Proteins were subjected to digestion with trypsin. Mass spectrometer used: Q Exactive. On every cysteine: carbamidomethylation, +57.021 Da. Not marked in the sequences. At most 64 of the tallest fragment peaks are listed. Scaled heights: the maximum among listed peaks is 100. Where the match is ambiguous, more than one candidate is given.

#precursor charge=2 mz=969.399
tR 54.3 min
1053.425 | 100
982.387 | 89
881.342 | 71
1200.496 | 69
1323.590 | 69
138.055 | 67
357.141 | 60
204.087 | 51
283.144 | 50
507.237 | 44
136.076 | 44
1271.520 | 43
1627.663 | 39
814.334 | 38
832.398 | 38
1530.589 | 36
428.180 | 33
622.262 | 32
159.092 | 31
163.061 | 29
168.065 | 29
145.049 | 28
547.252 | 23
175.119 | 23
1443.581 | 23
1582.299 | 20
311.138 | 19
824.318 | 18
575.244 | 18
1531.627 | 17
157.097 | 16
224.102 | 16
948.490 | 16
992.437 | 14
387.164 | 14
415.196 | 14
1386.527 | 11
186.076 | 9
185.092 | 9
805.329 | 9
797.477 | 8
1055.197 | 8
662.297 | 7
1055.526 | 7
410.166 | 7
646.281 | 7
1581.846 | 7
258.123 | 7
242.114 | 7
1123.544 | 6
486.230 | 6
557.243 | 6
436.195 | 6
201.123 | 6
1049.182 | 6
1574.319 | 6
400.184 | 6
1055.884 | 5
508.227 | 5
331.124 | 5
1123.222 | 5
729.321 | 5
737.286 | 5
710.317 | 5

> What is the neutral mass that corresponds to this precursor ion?
1936.783 Da; that is (m/z − 1.00728) times 2.

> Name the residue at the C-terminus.
Arginine (R)

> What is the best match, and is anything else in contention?
FYPSGDAFATGSDDATCR (confidence 0.99)

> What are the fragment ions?
136.076 = imm Y | 157.097 = internal PS-CO | 175.119 = y1 | 185.092 = internal PS | 224.102 = internal PSG-H2O | 242.114 = internal PSG | 283.144 = a2 | 311.138 = b2 | 331.124 = internal SGDA | 357.141 = internal PSGD | 428.180 = internal PSGDA | 436.195 = y3 | 507.237 = y4 | 575.244 = internal PSGDAF | 622.262 = y5 | 737.286 = y6 | 805.329 = y16-H2O^2 | 814.334 = y16^2 | 824.318 = y7 | 881.342 = y8 | 982.387 = y9 | 1053.425 = y10 | 1200.496 = y11 | 1271.520 = y12 | 1443.581 = y14 | 1627.663 = y16

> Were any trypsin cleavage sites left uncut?
Missed cleavages: none.

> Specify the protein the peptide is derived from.
Guanine nucleotide-binding protein subunit beta-5 (DPMN_110978, A0A9D4QNJ0), residues 248 to 265.